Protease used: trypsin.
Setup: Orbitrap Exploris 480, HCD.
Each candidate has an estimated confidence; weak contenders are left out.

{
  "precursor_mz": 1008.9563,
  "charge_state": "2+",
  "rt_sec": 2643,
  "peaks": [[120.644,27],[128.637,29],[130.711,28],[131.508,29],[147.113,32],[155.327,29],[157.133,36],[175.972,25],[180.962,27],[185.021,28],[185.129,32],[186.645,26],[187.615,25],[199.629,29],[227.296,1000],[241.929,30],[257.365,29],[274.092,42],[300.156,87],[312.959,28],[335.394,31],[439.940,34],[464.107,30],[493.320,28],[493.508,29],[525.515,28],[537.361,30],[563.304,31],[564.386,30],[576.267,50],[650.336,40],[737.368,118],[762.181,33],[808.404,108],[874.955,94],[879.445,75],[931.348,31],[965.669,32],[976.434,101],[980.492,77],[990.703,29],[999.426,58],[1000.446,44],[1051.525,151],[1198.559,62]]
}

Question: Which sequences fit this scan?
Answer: ALDFENEM[+15.9949]ATAASSSSLEK
Probability: 99%

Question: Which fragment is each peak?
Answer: y1 = 147.113, y5 = 563.304, y6 = 650.336, y7 = 737.368, y8 = 808.404, y9 = 879.445, y10 = 980.492, y11 = 1051.525, y12 = 1198.559, b2 = 185.129, b3 = 300.156, b5 = 576.267, a2 = 157.133, precursor-NH3^2+ = 1000.446

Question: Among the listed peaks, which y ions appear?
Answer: y1, y5, y6, y7, y8, y9, y10, y11 and y12.

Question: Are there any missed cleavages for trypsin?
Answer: None were missed.